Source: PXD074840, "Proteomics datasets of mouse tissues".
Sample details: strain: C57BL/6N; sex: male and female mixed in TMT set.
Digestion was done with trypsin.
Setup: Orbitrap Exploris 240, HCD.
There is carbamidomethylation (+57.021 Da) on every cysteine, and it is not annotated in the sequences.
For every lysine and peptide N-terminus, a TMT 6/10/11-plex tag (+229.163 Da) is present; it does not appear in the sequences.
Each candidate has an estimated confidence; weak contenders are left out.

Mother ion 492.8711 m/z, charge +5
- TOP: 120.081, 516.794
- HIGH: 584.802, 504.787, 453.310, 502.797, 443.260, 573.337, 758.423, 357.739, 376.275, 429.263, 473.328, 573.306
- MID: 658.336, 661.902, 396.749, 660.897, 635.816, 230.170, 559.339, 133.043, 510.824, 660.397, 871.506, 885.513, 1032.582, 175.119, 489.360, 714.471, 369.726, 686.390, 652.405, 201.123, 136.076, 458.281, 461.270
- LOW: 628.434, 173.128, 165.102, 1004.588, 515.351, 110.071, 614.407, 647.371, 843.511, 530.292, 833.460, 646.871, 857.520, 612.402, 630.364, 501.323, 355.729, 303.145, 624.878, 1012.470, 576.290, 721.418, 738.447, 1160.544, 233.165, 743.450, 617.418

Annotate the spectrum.
* 376.275 = y(1) +K
* 473.328 = y(2) +P
* 396.749 = y(4)²⁺ +YR
* 461.270 = y(5)²⁺ +E
* 504.787 = y(6)²⁺ +S
* 584.802 = y(7)²⁺ +C
* 658.336 = y(8)²⁺ +F
* 738.447 = b(5)
* 369.726 = b(5)²⁺
* 885.513 = b(6) +F
* 443.260 = b(6)²⁺
* 1032.582 = b(7) +F
* 516.794 = b(7)²⁺
* 573.337 = b(8)²⁺ +L
* 646.871 = b(9)²⁺ +F
* 612.402 = y(3)-NH3
* 576.290 = y(7)-NH3²⁺
* 721.418 = b(5)-NH3
* 857.520 = a(6)
* 1004.588 = a(7)
* 120.081 = Imm-F
* 133.043 = Imm-C(cam)
* 136.076 = Imm-Y
* 230.170 = cleaved tag
* 647.371 = b(9)²⁺ M+1

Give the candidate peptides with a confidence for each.
RPPSAFFLFCSEYRPK
Certainty: 99%
Also possible: none

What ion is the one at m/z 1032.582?
mz=1032.582; ion=b(7); description=the first 7 residues (RPPSAFF), charge 1+

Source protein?
High mobility group protein B1 (Hmgb1, P63158), residues 97 to 112.

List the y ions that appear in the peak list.
y1, y2, y4, y5, y6, y7 and y8.

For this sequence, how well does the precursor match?
Using the theoretical m/z of 492.8711, one obtains an error of +0.1 ppm.